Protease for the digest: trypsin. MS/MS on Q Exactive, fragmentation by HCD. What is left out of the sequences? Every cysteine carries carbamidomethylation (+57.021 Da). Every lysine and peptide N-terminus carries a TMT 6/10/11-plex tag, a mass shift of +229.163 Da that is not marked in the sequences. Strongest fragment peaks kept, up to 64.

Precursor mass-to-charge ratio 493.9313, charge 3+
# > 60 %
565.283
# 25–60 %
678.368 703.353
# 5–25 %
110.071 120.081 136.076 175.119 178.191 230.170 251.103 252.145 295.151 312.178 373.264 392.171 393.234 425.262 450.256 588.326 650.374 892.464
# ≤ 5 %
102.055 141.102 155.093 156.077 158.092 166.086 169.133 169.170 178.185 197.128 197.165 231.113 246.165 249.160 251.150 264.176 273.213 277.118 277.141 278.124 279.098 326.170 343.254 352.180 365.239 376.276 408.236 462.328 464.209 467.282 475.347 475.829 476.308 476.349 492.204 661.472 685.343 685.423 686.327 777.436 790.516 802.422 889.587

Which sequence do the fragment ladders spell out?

The precursor m/z of 493.9313 at charge 3+ translates to a neutral mass of 1478.772 Da.

y series, read from the C-terminus, starting from water plus a proton (19.018):
y1 175.119: +156.101 = R
y2 312.178: +137.059 = H
y3 425.262: +113.084 = L/I
y4 588.326: +163.064 = Y
y5 703.353: +115.027 = D
y6 802.422: +99.069 = V
Delta mass, final y ion to intact peptide (MH+): 677.36 = unidentified residues

The b ladder begins at 1.007 (a proton) and is read from the N-terminus:
b1 393.234: +392.227 = Y with the terminal +229.16
b2 450.256: +57.022 = G
b3 565.283: +115.027 = D
b4 678.368: +113.085 = L/I
b5 777.436: +99.068 = V
b6 892.464: +115.028 = D

Answer: the peptide is YGDLVDYLHR, with calculated mass 1478.772 Da. The ladders do not distinguish L from I.

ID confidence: confident, 99%
Marked peaks: 175.119 is y1 | 312.178 is y2 | 425.262 is y3 | 588.326 is y4 | 703.353 is y5 | 352.180 is y5^2+ | 802.422 is y6 | 393.234 is b1 | 450.256 is b2 | 565.283 is b3 | 678.368 is b4 | 777.436 is b5 | 892.464 is b6 | 158.092 is y1-17 | 295.151 is y2-17 | 408.236 is y3-17 | 685.343 is y5-18 | 686.327 is y5-17 | 365.239 is a1 | 650.374 is a4 | 251.103 is int. DY-28 | 251.150 is int. LH | 279.098 is int. DY | 110.071 is immonium H | 136.076 is immonium Y | 230.170 is intact tag